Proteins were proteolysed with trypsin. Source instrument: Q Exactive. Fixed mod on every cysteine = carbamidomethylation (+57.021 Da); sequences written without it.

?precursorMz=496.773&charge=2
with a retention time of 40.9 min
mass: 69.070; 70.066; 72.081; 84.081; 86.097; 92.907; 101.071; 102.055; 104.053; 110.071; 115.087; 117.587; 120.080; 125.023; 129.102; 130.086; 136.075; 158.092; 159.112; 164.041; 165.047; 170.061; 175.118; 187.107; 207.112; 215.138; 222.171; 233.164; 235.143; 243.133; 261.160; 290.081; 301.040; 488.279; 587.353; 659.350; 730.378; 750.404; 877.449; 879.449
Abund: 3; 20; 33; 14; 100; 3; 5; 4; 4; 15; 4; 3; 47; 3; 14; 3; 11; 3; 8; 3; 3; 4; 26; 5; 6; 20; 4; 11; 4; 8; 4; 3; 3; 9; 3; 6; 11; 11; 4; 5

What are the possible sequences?
IEYVLAER
Certainty: very high, 99%
Lower-ranked matches: -

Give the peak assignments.
m/z 175.118: y1
m/z 488.279: y4
m/z 587.353: y5
m/z 750.404: y6
m/z 879.449: y7
m/z 243.133: b2
m/z 158.092: y1-NH3
m/z 215.138: a2
m/z 72.081: imm(V)
m/z 86.097: imm(L/I)
m/z 102.055: imm(E)
m/z 136.075: imm(Y)